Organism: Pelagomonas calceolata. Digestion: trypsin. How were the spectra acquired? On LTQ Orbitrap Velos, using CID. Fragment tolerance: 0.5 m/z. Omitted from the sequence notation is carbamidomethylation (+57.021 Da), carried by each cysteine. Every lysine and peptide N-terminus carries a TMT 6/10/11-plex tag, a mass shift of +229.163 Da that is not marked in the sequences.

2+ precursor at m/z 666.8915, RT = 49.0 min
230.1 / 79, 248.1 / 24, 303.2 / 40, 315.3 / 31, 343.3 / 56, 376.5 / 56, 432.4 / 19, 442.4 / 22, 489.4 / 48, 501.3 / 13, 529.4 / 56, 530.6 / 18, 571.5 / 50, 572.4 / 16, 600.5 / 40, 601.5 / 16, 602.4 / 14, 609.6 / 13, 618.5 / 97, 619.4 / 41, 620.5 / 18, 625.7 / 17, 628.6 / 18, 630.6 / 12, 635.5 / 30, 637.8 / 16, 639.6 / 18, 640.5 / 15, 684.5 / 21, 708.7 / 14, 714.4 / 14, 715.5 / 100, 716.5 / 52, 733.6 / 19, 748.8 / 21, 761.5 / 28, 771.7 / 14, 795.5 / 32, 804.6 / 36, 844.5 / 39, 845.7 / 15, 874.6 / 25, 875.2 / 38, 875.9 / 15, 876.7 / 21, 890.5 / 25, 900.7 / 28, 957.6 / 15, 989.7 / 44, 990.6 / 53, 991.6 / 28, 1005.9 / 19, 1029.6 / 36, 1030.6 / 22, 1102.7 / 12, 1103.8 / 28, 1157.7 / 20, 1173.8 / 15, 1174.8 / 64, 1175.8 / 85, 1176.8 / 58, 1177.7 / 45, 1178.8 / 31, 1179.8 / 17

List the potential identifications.
LGEADELK
ID confidence: confident, 99%

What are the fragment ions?
715.5 = b5, 618.5 = y3, 529.4 = b3, 376.5 = y1, 343.3 = b1, 990.6 = y7, 716.5 = b5 isotope, 489.4 = y2, 619.4 = y3 isotope, 600.5 = b4, 844.5 = b6, 804.6 = y5, 315.3 = a1, 991.6 = y7 isotope, 733.6 = y4, 530.6 = b3 isotope, 957.6 = b7, 845.7 = b6 isotope

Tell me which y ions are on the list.
y1, y2, y3, y4, y5 and y7.